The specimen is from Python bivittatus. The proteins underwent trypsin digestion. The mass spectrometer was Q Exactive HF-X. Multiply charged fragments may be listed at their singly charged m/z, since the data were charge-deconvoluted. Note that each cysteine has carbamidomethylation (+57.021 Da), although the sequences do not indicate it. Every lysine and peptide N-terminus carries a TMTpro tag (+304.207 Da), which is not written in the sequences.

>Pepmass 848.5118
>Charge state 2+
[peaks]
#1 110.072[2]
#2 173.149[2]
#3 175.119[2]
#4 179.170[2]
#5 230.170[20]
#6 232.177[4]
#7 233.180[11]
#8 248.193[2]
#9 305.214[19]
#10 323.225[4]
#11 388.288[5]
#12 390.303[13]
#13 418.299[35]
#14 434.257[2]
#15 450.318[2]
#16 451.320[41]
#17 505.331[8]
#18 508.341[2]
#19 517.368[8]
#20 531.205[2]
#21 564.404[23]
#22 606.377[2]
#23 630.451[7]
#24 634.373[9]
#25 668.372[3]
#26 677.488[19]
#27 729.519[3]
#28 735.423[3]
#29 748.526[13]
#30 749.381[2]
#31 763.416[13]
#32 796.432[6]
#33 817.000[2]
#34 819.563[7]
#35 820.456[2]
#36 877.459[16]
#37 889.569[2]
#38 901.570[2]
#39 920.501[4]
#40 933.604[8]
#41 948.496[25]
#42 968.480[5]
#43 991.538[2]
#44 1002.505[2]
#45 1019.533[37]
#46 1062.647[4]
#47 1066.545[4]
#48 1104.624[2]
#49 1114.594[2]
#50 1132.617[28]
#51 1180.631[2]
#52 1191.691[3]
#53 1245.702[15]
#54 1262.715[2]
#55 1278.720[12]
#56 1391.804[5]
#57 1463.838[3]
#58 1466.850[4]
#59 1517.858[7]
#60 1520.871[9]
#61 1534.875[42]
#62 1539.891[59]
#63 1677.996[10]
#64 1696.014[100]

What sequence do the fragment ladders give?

Precursor m/z 848.5118 at 2+ works out to 1695.009 Da neutral mass.

With water plus a proton (19.018) as the starting point, the y ladder from the C-terminus reads:
y1 451.320: +432.302 = K(+304.21)
y2 564.404: +113.084 = L/I
y3 677.488: +113.084 = L/I
y4 748.526: +71.038 = A
y5 819.563: +71.037 = A
y6 933.604: +114.041 = N
y7 1062.647: +129.043 = E
y8 1191.691: +129.044 = E
y9 1278.720: +87.029 = S
From the last y ion to the whole peptide (MH+): 417.30 = L/I with the terminal +304.21

From a start of one proton (1.007), the b ions read from the N-terminal end:
b1 418.299: +417.292 = L/I with the terminal +304.21
b2 505.331: +87.032 = S
b3 634.373: +129.042 = E
b4 763.416: +129.043 = E
b5 877.459: +114.043 = N
b6 948.496: +71.037 = A
b7 1019.533: +71.037 = A
b8 1132.617: +113.084 = L/I
b9 1245.702: +113.085 = L/I
From the final b ion to the full peptide (MH+, water subtracted): 432.30 = K(+304.21)

It matches LSEENAALLK, which is 1695.006 Da by calculation. The ladders do not distinguish L from I.

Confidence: 99%
Fragment assignments:
intact tag: 305.214
a1: 390.303
b1: 418.299
y1: 451.320
b2: 505.331
y2: 564.404
a3: 606.377
b3: 634.373
y3: 677.488
a4: 735.423
y4: 748.526
b4: 763.416
y5: 819.563
b5: 877.459
a6: 920.501
y6: 933.604
b6: 948.496
a7: 991.538
b7-NH3: 1002.505
b7: 1019.533
y7: 1062.647
a8: 1104.624
b8: 1132.617
y8: 1191.691
b9: 1245.702
y9: 1278.720
precursor: 1696.014